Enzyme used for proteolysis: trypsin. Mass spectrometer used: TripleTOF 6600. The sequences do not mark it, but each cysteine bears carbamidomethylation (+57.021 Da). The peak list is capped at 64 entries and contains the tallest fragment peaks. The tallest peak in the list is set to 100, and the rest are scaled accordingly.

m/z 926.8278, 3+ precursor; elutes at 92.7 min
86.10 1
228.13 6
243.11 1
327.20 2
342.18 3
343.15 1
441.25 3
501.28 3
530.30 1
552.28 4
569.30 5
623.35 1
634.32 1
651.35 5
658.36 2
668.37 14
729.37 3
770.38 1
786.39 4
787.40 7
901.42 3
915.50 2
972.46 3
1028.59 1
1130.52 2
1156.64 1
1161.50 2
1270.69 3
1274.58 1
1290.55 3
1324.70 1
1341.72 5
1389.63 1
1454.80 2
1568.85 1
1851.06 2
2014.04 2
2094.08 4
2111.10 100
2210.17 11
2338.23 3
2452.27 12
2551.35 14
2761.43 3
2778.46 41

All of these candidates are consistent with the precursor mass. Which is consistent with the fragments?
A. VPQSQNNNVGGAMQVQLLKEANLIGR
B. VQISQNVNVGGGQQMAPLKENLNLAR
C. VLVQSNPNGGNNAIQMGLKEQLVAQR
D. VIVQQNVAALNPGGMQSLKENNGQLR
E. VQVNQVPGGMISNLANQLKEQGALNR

Candidate E, VQVNQVPGGMISNLANQLKEQGALNR.

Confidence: secure, 99%
What each peak is:
mz,ion
530.30,y(5)
658.36,y(6)
787.40,y(7)
915.50,y(8)
1028.59,y(9)
1156.64,y(10)
1270.69,y(11)
1341.72,y(12)
1454.80,y(13)
1568.85,y(14)
2014.04,y(19)
2111.10,y(20)
2210.17,y(21)
2338.23,y(22)
2452.27,y(23)
2551.35,y(24)
228.13,b(2)
327.20,b(3)
441.25,b(4)
569.30,b(5)
668.37,b(6)
770.38,y(7)-NH3
1324.70,y(12)-NH3
2094.08,y(20)-NH3
552.28,b(5)-NH3
651.35,b(6)-NH3
2778.46,precursor
243.11,NQ internal
342.18,QVN internal
86.10,immonium L/I
Probable co-eluting peptide: NMITGAAQMDGAILVCSAADGPMPQTR [z=3] - y(4) 501.28, y(6) 729.37, y(7) 786.39, y(8) 901.42, y(9) 972.46, y(11) 1130.52, b(12) 1161.50, b(13) 1274.58, y(12) 1290.55, y(13) 1389.63